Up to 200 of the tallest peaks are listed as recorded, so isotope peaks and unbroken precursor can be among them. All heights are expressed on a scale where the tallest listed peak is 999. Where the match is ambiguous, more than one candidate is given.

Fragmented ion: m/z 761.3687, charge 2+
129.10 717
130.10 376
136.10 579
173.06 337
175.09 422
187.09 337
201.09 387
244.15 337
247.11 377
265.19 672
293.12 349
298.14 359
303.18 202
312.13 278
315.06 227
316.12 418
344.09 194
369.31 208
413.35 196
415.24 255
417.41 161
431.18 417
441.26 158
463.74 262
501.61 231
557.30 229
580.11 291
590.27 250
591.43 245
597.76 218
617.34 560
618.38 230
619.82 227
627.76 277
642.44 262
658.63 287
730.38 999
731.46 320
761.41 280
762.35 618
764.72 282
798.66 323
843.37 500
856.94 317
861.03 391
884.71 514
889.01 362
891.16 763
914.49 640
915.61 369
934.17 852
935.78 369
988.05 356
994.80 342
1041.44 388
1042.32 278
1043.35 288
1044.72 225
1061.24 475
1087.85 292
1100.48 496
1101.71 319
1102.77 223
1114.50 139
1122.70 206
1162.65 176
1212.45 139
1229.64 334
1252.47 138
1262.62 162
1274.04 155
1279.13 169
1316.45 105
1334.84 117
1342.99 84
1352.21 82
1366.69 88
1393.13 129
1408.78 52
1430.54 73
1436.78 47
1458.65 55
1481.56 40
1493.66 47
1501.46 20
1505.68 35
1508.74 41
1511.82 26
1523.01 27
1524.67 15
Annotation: 730.38 y5; 265.19 a2; 914.49 y7; 136.10 immonium Y; 617.34 y4; 843.37 y6; 1100.48 y9; 175.09 y1; 431.18 y3; 915.61 y7 13C; 293.12 b2; 1229.64 y10; 731.46 y5 13C; 580.11 a5; 590.27 b5-H2O; 618.38 y4 13C; 303.18 y2
Suggested sequence: EYEGEAILWQQR
Match confidence: secure
Lower-ranked matches: none
PTMs: none
Molecular formula: C68H100N18O22
Mass error: -2.0 ppm
Matched intensity: 30%
Bond coverage: 9 of 11
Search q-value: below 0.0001
Protein match: Protein phosphatase 1 regulatory inhibitor subunit 16B (Ppp1r16b, Q8VHQ3)
Position in protein: 361-372
Species: Mus musculus
Neutral mass: 1520.723 Da
Residues the ladder does not order: E1-Y2, G4-E5

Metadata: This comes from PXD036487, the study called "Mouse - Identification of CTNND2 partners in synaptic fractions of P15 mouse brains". Source organism: Mus musculus. Sample details: strain: Swiss; material: brain synaptic membrane fraction; time: postnatal day 15. The sample was digested using trypsin. Acquisition: HCD on Orbitrap Fusion. MS2 resolution: low (0.5 m/z tolerance).